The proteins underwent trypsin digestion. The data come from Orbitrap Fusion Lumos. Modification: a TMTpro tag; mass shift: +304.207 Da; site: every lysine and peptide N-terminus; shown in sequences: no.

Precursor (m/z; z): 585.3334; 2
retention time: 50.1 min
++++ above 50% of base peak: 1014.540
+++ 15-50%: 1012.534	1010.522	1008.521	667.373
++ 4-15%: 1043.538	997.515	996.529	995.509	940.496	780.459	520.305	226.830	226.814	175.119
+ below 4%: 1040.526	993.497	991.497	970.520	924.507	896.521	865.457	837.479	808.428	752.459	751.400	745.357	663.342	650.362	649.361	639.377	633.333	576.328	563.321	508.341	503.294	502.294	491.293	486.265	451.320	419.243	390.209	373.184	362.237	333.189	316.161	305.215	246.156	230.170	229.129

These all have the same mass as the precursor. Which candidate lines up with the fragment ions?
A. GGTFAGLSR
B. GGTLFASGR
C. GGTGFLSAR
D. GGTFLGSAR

Answer: D
b and y ions matched in the spectrum: 8 for A, 8 for B, 10 for C and 13 for D.

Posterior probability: 0.99
Identified fragments:
mz,ion
175.119,y1
229.129,y2-NH3
246.156,y2
305.215,intact tag
316.161,y3-NH3
333.189,y3
362.237,b1
373.184,y4-NH3
390.209,y4
486.265,y5-NH3
502.294,b3-H2O
503.294,y5
520.305,b3
576.328,precursor-H2O^2
633.333,y6-NH3
639.377,a4
649.361,b4-H2O
650.362,y6
667.373,b4
752.459,a5
780.459,b5
808.428,y8
837.479,b6
896.521,a7
924.507,b7